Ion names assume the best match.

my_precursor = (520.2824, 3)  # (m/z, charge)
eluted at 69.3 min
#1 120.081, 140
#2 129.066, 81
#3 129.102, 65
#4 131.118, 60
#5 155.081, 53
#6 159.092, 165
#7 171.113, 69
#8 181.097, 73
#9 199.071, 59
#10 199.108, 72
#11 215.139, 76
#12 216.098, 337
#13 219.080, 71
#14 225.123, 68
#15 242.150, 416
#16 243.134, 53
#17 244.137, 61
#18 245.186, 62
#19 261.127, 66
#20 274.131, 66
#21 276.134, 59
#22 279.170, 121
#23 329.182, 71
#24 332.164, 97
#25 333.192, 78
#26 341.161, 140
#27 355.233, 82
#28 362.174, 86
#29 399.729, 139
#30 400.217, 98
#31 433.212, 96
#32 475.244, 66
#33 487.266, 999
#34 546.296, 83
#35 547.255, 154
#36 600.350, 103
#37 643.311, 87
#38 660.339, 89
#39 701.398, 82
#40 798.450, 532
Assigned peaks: 129.102 is y_1-H2O; 155.081 is PG internal; 159.092 is imm. W; 171.113 is TP-CO internal; 181.097 is TP-H2O internal; 199.071 is b_2-NH3; 199.108 is TP internal; 215.139 is IT internal; 216.098 is b_2; 219.080 is AM[Oxidation] internal; 244.137 is y_4²⁺; 261.127 is M[Oxidation]I internal; 329.182 is b_3; 332.164 is LAM[Oxidation] internal; 333.192 is y_2; 341.161 is PGW internal; 362.174 is M[Oxidation]IT internal; 399.729 is y_7²⁺; 400.217 is b_4; 433.212 is AM[Oxidation]IT internal; 487.266 is y_4; 547.255 is b_5; 600.350 is y_5; 643.311 is b_6-NH3; 660.339 is b_6; 701.398 is y_6; 798.450 is y_7
Likeliest peptide: TNLAM[Oxidation]ITPTIPGWK (very strong)
Formula: C71H115N17O20S
Explained intensity: 75%
Source protein: phosphoenolpyruvate carboxykinase (GTP) (PLOB_00004381, A0ABN8QBF0)
Residues: 287-300
Protein's organism: Porites lobata
Neutral mass: 1557.825 Da

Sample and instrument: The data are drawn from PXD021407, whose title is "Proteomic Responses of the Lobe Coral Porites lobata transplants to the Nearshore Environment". The biological source of the sample is Porites lobata. The sample: material: coral fragment; extract: host S9 post-mitochondrial protein fraction, tryptic digest. The protease here was trypsin. Spectra from Q Exactive, fragmentation method HCD.